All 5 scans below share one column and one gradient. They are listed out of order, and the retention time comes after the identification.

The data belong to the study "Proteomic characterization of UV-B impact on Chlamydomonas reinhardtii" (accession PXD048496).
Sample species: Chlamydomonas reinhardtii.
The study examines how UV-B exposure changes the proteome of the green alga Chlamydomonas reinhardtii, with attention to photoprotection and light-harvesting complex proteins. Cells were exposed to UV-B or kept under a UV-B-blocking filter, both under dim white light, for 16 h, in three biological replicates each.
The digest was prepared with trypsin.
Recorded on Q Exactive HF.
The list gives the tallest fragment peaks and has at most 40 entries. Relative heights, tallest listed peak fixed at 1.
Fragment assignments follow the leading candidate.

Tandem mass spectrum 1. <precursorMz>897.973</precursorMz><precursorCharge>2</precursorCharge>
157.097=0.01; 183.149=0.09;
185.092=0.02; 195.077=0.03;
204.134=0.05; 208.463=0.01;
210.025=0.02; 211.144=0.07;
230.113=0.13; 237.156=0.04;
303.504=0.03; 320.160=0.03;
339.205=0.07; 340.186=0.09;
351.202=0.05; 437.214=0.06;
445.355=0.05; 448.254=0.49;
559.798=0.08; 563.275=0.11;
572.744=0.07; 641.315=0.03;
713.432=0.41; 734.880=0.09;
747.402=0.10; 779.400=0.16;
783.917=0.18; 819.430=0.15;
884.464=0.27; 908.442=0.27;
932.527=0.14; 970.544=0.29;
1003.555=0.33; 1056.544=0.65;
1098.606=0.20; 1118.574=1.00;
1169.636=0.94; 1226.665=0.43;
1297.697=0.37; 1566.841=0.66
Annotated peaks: y2+ (204.134) | y3+ (351.202) | y4+ (448.254) | y5+ (563.275) | y7+ (747.402) | y8+ (884.464) | y10+ (1056.544) | y11+ (1169.636) | y12+ (1226.665) | y14++ (734.880) | b2+ (230.113) | int. QPI (339.205) | int. PIE (340.186) | int. HLAD (437.214)
Best candidate: TQPIEGLTAHLADPFGK, 99%
tR = 65.4 min

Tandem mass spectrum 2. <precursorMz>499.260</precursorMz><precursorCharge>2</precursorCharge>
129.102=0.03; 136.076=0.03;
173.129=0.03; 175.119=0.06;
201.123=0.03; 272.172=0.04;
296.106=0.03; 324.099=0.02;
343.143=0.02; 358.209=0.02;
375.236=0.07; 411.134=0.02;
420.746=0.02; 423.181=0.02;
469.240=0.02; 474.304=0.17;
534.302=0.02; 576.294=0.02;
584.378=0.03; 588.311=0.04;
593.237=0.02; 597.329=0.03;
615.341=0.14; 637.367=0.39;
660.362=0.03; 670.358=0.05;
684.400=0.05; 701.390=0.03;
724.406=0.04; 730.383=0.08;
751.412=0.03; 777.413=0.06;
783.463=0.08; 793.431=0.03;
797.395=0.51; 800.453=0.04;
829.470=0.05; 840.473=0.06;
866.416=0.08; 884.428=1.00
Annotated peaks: y1+ (175.119) | y3+ (375.236) | y4+ (474.304) | y5+ (637.367) | y6+ (797.395) | y7+ (884.428) | b2+ (201.123) | y3-NH3+ (358.209) | y7-H2O+ (866.416) | b3-H2O+ (343.143) | a2+ (173.129) | int. C(+57.02)Y-CO (296.106) | int. C(+57.02)Y (324.099) | int. SC(+57.02)Y (411.134) | imm(Y) (136.076)
Best candidate: ISC(+57.02)YVTVR, 99%
tR = 15.8 min

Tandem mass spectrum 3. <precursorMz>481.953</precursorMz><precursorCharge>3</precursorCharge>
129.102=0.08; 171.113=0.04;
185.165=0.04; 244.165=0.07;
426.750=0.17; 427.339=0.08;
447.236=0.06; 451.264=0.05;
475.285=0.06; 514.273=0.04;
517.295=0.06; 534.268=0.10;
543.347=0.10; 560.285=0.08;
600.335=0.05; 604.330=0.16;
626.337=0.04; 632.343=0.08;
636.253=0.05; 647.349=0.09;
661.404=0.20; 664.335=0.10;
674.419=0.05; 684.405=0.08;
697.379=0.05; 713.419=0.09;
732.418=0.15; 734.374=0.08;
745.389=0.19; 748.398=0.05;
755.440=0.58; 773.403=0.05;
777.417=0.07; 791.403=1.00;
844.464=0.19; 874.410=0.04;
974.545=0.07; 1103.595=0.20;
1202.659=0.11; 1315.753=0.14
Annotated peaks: y4+ (475.285) | y5+ (604.330) | y6+ (732.418) | y8+ (974.545) | y9+ (1103.595) | y10+ (1202.659) | y11+ (1315.753) | y1-H2O+ (129.102)
Best candidate: KLVEELKELQSK, 99%
tR = 19.6 min

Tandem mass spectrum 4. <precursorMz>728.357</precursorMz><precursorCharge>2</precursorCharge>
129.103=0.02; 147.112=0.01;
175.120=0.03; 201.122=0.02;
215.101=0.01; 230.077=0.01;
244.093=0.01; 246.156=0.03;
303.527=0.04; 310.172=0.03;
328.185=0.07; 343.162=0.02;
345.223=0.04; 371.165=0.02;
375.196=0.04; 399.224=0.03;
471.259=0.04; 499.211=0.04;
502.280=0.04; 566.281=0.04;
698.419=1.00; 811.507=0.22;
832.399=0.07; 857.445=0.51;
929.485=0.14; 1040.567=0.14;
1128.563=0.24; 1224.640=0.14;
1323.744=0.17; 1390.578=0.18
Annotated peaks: y1+ (175.120) | y2+ (246.156) | y3+ (375.196) | y6+ (698.419) | y7+ (811.507) | y9+ (1040.567) | y4-NH3+ (471.259) | int. ND (230.077) | int. NDI (343.162)
Best candidate: ANDDNDIPIIEAR, 99%
tR = 33.2 min

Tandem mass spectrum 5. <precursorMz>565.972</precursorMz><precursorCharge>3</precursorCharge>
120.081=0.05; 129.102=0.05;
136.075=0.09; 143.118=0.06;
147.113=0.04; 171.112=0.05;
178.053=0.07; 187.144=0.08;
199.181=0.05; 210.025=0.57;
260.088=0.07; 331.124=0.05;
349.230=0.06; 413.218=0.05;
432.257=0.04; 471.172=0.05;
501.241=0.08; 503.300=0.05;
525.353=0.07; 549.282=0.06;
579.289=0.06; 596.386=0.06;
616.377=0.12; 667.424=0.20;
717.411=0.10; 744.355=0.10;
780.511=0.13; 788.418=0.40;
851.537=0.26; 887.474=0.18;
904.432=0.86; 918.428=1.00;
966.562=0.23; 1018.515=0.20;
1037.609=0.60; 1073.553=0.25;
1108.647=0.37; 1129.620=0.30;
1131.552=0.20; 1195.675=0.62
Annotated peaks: y1+ (147.113) | y4+ (525.353) | y5+ (596.386) | y6+ (667.424) | y7+ (780.511) | y8+ (851.537) | y9+ (966.562) | y10+ (1037.609) | y11+ (1108.647) | y12+ (1195.675) | b2+ (171.112) | y1-H2O+ (129.102) | a2+ (143.118) | int. SGD (260.088) | int. ASGD (331.124)
Best candidate: VASGDASAADALAAHLKK, 99%
tR = 21.5 min